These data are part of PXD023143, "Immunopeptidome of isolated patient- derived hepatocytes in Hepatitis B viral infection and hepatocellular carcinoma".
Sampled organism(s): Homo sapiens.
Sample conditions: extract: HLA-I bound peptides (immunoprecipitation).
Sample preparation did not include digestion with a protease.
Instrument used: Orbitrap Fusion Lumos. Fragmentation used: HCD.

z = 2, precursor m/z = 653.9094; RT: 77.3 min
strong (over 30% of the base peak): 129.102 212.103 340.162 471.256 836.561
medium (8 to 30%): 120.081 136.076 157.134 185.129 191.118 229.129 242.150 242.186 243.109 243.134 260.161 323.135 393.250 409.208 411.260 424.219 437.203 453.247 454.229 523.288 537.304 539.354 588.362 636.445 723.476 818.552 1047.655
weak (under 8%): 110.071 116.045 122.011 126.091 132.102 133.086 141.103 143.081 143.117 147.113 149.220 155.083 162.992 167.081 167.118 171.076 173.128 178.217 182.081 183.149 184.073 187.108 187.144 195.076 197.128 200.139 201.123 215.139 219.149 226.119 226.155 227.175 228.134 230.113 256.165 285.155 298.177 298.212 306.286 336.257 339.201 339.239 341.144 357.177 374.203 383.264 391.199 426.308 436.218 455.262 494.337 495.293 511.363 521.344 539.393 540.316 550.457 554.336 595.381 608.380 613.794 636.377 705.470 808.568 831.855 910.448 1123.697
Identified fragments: {"y1": 132.102, "a2": 157.134, "b2-H2O": 167.118, "b2": 185.129, "y2-H2O": 242.150, "y2-NH3": 243.134, "y2": 260.161, "int(PLS)": 298.177, "b3": 298.212, "int(LKP)": 339.239, "int(PNQ)": 340.162, "y3-NH3": 357.177, "y3": 374.203, "int(PLSI)": 411.260, "b4": 426.308, "y4-H2O": 453.247, "y4-NH3": 454.229, "y4": 471.256, "b11++": 588.362, "b6": 636.445, "b7-H2O": 705.470, "b7": 723.476, "a8": 808.568, "b8-H2O": 818.552, "b8": 836.561, "b10": 1047.655}
Interpretation: ALLKPLSIPNQL
Probability correct: 0.99
Not ruled out: none in contention
Explained intensity: 48%; Bond coverage: 9 of 11; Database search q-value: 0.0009; Protein: Alanine--glyoxylate aminotransferase (AGXT, P21549); Taxon: Homo sapiens; Neutral mass: 1305.804 Da; Order not fixed by the main ion series: A1-L2, P5-L6